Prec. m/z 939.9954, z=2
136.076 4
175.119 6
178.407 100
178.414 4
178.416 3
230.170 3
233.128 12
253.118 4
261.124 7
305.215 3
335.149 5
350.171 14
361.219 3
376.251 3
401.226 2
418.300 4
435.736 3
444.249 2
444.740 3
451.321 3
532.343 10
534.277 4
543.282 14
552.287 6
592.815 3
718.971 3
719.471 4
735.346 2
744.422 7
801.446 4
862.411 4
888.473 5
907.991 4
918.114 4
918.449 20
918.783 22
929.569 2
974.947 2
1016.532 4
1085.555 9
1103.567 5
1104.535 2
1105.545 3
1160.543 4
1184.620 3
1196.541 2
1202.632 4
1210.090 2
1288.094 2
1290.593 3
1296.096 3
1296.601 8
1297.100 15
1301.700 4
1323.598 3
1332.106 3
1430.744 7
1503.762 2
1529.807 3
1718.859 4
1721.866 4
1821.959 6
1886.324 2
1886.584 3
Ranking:
  [TMTpro]-INPDGSQSVVEVPYA (prob. 99%)
Modified residues: a TMTpro tag on the N-terminus | Formula: C77[13C]7H132N18[15N]2O28 | Calculated mass: 1877.9695 Da | Mass error: +3.6 ppm | Cleavages seen: 12 of 14 | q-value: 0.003 | Taxon: Homo sapiens | Specificity: one end was not made by the enzyme
Matched peaks:
136.076 4 imm(Y)
175.119 6 ?
178.407 100 ?
178.414 4 ?
178.416 3 ?
230.170 3 ?
233.128 12 ?
253.118 4 y2+
261.124 7 ?
305.215 3 intact tag
335.149 5 ?
350.171 14 y3+
361.219 3 ?
376.251 3 ?
401.226 2 ?
418.300 4 b1+
435.736 3 ?
444.249 2 ?
444.740 3 ?
451.321 3 ?
532.343 10 b2+
534.277 4 ?
543.282 14 ?
552.287 6 ?
592.815 3 ?
718.971 3 ?
719.471 4 ?
735.346 2 ?
744.422 7 b4+
801.446 4 b5+
862.411 4 ?
888.473 5 b6+
907.991 4 ?
918.114 4 ?
918.449 20 ?
918.783 22 ?
929.569 2 ?
974.947 2 ?
1016.532 4 b7+
1085.555 9 b8-H2O+
1103.567 5 b8+
1104.535 2 ?
1105.545 3 ?
1160.543 4 ?
1184.620 3 b9-H2O+
1196.541 2 ?
1202.632 4 b9+
1210.090 2 ?
1288.094 2 ?
1290.593 3 ?
1296.096 3 ?
1296.601 8 ?
1297.100 15 ?
1301.700 4 b10+
1323.598 3 ?
1332.106 3 ?
1430.744 7 b11+
1503.762 2 ?
1529.807 3 b12+
1718.859 4 ?
1721.866 4 ?
1821.959 6 ?
1886.324 2 ?
1886.584 3 ?

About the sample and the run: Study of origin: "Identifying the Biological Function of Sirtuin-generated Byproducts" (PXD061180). Biological source: Homo sapiens. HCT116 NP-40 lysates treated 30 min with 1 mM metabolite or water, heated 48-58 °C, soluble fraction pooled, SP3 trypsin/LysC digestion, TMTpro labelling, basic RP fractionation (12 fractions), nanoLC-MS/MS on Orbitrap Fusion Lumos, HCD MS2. Experimental condition: strain: HCT116; material: cell lysate; extract: soluble fraction after 48-58 °C heat gradient; multiplexed treatments: water control, O-acetyl-ADP-ribose, ADP-ribose, nicotinamide, NAD, AMP (1 mM each). Proteins were cut into peptides with trypsin. The spectra come from Orbitrap Fusion Lumos, and fragmentation was by HCD.